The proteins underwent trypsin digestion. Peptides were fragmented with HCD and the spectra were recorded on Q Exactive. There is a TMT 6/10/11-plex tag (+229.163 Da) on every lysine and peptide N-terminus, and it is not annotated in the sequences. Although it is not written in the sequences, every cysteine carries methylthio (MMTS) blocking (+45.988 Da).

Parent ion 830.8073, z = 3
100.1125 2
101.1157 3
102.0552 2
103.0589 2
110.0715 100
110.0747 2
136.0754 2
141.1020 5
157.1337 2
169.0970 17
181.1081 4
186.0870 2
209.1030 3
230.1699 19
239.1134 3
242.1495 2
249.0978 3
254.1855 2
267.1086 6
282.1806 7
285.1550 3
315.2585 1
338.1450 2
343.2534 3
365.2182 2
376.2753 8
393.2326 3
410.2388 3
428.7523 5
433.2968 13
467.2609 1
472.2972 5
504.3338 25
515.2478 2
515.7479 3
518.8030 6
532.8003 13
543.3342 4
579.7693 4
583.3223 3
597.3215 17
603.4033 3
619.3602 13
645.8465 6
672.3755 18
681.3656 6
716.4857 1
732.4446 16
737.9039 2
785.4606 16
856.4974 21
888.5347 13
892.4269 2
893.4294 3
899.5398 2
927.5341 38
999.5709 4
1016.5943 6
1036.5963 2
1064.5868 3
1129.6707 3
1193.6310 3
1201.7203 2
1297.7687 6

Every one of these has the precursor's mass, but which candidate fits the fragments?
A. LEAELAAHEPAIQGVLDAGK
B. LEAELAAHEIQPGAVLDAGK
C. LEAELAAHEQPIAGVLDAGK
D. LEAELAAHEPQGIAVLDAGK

Chosen: A (LEAELAAHEPAIQGVLDAGK). Tally of matched b and y ions: 23 for A, 17 for B, 18 for C and 18 for D.

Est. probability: 0.99
Explained peaks:
- immonium E, 102.0552
- immonium H, 110.0715
- int PA-CO, 141.1020
- int PA, 169.0970
- int AH-CO, 181.1081
- int QG, 186.0870
- int AH, 209.1030
- intact tag, 230.1699
- int HE-CO, 239.1134
- int IQ, 242.1495
- int HE-H2O, 249.0978
- int HE, 267.1086
- int PAI, 282.1806
- int QGV, 285.1550
- a1, 315.2585
- int AHE, 338.1450
- b1, 343.2534
- y1, 376.2753
- int PAIQ, 410.2388
- y2, 433.2968
- int PAIQG, 467.2609
- b2, 472.2972
- y3, 504.3338
- b8^2, 532.8003
- b3, 543.3342
- b9^2, 597.3215
- y4, 619.3602
- b10^2, 645.8465
- b4, 672.3755
- b11^2, 681.3656
- y5, 732.4446
- b12^2, 737.9039
- b5, 785.4606
- b6, 856.4974
- y7, 888.5347
- a7, 899.5398
- b7, 927.5341
- y8-NH3, 999.5709
- y8, 1016.5943
- a8, 1036.5963
- b8, 1064.5868
- y9, 1129.6707
- b9, 1193.6310
- y11, 1297.7687